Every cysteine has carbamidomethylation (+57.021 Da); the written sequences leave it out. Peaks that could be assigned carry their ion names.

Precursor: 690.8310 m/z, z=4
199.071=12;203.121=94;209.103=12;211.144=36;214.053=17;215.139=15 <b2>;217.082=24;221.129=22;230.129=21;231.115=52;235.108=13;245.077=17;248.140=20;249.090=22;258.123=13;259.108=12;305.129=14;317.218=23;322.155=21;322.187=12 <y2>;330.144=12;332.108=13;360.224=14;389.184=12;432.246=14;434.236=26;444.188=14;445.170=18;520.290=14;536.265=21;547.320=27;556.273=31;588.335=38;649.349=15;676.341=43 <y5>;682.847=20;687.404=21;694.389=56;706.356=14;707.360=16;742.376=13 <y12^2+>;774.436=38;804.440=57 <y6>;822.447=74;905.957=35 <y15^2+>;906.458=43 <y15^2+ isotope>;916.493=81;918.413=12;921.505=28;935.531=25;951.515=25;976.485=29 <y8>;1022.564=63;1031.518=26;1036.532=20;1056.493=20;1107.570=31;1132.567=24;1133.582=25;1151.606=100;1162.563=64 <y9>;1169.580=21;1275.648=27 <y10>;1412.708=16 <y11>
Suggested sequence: LTFSEDEQPMVAHIWGDKPEQFR
Posterior probability: 90%
PTMs: none
Molecular formula: C124H182N32O38S
Calculated monoisotopic mass: 2759.3014 Da
Precursor error: -2.3 ppm
Measured neutral mass: 2759.295 Da
Probable second peptide in the scan: TM(ox)TDPIADMLTR (2+, m/z 690.83): 249.090 b2, 520.290 y4, 706.356 y6, 916.493 y8, 1031.518 y9, 1132.567 y10

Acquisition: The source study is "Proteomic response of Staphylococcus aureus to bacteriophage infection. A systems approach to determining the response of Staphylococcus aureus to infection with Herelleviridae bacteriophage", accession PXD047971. Biological source: Staphylococcus aureus. Sample conditions: strain: SA191REV (sequence type 239); material: cells; medium: LB. Proteolysis: trypsin. Spectrometer: Q Exactive HF.